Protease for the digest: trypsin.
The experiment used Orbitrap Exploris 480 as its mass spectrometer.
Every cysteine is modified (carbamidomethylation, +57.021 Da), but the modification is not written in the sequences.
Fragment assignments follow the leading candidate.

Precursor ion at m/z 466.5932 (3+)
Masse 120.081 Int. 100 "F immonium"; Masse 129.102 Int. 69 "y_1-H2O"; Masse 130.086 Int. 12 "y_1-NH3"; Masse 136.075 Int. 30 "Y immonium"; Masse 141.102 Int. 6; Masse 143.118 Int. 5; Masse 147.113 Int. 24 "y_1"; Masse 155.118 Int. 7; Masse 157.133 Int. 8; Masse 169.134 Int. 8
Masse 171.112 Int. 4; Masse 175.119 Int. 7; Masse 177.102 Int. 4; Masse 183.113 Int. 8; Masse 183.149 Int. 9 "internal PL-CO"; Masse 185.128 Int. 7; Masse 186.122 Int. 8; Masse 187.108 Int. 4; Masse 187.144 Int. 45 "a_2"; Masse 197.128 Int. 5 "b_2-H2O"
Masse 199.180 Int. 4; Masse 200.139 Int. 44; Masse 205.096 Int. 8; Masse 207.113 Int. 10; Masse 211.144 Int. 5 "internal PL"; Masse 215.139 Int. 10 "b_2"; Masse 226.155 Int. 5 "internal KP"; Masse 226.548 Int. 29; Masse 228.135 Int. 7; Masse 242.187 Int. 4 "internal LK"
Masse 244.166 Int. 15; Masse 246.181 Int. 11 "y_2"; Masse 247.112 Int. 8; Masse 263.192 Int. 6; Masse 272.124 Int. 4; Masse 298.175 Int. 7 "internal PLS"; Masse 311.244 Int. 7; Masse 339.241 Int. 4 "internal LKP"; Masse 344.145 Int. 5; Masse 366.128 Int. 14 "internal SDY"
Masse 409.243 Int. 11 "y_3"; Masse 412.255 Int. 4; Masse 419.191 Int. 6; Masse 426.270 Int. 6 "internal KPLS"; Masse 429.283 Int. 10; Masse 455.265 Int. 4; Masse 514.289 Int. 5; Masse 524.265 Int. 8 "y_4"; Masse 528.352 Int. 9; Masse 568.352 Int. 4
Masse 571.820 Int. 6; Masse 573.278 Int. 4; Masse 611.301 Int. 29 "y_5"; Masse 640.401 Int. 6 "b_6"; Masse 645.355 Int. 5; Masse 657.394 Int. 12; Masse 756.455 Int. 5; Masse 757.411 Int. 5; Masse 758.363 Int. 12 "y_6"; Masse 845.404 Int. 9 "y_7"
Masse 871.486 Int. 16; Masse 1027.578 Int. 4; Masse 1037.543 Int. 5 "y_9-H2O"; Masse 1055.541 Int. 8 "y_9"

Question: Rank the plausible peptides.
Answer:
1. TLKPLSFSDYVK 0.99

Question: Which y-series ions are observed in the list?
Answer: y1, y2, y3, y4, y5, y6, y7 and y9.

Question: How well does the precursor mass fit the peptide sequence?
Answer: m/z calculated: 466.5940. Resulting error: -1.7 ppm.

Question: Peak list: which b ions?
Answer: b2 and b6.

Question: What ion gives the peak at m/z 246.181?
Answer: m/z 246.181 is labelled y_2, which refers to the last 2 residues (VK), charge 1+.